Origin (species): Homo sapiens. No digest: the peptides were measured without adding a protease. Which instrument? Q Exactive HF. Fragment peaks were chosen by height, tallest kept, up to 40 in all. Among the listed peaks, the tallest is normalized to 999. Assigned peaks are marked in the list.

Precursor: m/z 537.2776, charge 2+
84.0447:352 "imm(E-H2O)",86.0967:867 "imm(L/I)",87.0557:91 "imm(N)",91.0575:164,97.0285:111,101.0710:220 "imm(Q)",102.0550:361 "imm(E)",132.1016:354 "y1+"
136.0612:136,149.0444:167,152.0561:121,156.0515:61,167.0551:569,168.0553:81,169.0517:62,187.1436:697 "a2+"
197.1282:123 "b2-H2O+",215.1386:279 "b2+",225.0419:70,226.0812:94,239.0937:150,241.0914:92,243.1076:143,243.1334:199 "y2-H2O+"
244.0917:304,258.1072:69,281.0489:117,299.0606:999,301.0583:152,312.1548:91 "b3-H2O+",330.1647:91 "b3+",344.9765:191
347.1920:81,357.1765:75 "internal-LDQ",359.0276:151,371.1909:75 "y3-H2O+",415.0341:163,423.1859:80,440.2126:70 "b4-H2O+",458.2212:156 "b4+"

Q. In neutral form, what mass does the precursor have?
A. Mass (neutral) 1072.541 Da, computed as (m/z − 1.00728) × 2.

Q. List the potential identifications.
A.
  TLDQINQEL [near certain, 98%]